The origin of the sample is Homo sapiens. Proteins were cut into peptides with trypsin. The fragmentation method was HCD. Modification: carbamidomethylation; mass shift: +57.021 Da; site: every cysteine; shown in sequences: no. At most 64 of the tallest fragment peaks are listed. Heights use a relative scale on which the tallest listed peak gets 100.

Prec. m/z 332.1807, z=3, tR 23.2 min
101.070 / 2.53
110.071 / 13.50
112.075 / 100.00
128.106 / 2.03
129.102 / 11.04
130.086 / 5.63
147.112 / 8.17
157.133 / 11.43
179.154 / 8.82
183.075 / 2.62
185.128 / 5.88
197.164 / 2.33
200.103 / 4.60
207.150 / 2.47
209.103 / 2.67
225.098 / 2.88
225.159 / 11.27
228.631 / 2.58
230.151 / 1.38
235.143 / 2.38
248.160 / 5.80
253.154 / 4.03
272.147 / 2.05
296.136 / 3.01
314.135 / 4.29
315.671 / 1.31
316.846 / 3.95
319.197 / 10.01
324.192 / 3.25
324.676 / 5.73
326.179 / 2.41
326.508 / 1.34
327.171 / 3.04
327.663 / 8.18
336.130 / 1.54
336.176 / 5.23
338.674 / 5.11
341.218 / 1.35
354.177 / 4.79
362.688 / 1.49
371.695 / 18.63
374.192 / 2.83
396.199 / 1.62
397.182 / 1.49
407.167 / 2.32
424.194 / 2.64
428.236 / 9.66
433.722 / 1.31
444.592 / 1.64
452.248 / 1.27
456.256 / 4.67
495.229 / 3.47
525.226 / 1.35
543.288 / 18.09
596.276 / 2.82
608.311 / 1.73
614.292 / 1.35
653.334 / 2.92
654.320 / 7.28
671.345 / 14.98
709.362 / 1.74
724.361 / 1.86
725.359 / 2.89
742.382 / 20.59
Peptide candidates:
- (+42.01)-PLAQSHATK: 99%
Calculated mass: 993.5243 Da
Precursor mass error: -4.1 ppm
Bonds covered: 8 of 8
From protein: Myoglobin (MB, P02144)
Precursor neutral mass: 993.520 Da
Residues whose order the peaks leave open: none
Fragment ions:
mz,ion
101.070,imm Q
110.071,imm H
112.075,a1
129.102,y1-H2O
130.086,y1-NH3
147.112,y1
157.133,internal LA-CO
185.128,internal LA
200.103,internal AQ
209.103,internal HA
225.098,internal SH
225.159,a2
228.631,y4^2
230.151,y2-H2O
235.143,b2-H2O
248.160,y2
253.154,b2
272.147,y5^2
296.136,internal SHA
319.197,y3
324.192,b3
326.179,prec-H2O^3
326.508,prec-NH3^3
327.171,y6-H2O^2
327.663,y6-NH3^2
336.176,y6^2
338.674,b6^2
362.688,y7-H2O^2
371.695,y7^2
374.192,b7^2
397.182,internal SHAT
424.194,internal AQSH
428.236,y8^2
452.248,b4
456.256,y4
543.288,y5
653.334,y6-H2O
654.320,y6-NH3
671.345,y6
725.359,y7-NH3
742.382,y7